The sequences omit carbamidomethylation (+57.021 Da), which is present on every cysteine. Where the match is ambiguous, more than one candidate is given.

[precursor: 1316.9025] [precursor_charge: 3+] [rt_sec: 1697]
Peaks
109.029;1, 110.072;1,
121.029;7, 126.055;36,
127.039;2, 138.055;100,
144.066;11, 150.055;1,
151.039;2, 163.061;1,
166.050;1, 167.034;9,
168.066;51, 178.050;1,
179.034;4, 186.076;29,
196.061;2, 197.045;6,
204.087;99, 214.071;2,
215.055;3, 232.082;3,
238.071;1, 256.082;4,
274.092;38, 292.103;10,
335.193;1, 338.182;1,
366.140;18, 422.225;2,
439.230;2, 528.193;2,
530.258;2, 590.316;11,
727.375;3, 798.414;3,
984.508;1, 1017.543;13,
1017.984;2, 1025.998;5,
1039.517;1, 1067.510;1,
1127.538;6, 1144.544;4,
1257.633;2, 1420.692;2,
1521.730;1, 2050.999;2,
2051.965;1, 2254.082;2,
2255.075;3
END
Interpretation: SSLNQTYICSVAHPASSTK plus an N-glycan near 1898 Da; its composition is open
Conf.: 0.90
Alternatives: none in contention
Precursor neutral mass: 3947.686 Da
Peak labels: 110.072 -> imm(H), 138.055 -> HexNAc fragment oxonium, 144.066 -> HexNAc fragment oxonium, 168.066 -> HexNAc-2H2O oxonium, 186.076 -> HexNAc-H2O oxonium, 204.087 -> HexNAc oxonium, 274.092 -> NeuAc-H2O oxonium, 292.103 -> NeuAc oxonium, 335.193 -> y3, 366.140 -> HexHexNAc oxonium, 422.225 -> y4, 528.193 -> Hex2HexNAc oxonium, 530.258 -> b5, 590.316 -> y6, 727.375 -> y7, 798.414 -> y8, 984.508 -> y10, 1025.998 -> Y0(2+), 1127.538 -> Y1(2+), 1144.544 -> y11, 1257.633 -> y12, 1420.692 -> y13, 1521.730 -> y14, 2050.999 -> Y0, 2254.082 -> Y1, 2255.075 -> Y1 isotope

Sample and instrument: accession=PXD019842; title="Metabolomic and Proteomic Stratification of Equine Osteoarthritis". Taxonomy: Equus caballus. Conditions of this sample: material: synovial fluid; extract: native (no depletion). Protease used: trypsin. Instrument of acquisition: Q Exactive.